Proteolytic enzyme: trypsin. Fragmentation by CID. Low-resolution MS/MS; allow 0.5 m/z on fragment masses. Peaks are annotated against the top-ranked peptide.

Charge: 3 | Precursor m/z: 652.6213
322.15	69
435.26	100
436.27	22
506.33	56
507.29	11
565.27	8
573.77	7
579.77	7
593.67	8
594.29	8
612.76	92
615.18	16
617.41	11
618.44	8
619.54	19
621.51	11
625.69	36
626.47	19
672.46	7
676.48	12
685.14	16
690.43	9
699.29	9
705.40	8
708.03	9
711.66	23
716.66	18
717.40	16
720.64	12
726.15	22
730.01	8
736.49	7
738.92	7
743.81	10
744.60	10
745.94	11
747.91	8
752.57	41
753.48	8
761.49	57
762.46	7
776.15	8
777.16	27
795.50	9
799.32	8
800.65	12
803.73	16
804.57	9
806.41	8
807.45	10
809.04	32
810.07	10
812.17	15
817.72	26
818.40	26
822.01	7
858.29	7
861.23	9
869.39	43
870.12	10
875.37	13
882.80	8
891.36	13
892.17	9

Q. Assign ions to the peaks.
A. 322.15 -> y2 | 435.26 -> y3 | 436.27 -> y3 isotope | 506.33 -> y4 | 507.29 -> y4 isotope | 593.67 -> b10++ | 619.54 -> y5 | 705.40 -> b6 | 752.57 -> b13-H2O++ or y6-H2O | 761.49 -> b13++ | 806.41 -> b7 | 809.04 -> b14-H2O++ | 812.17 -> y13++ | 869.39 -> y14++ | 891.36 -> b15++

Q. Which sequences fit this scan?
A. AM[Oxidation]DNKETDQHC[Trioxidation]LALFR - 85%

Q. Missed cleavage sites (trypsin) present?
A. Missed cleavage count: 1; located after K5.

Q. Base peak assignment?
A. m/z 435.26 represents y3, namely the last 3 residues (LFR), charge 1+.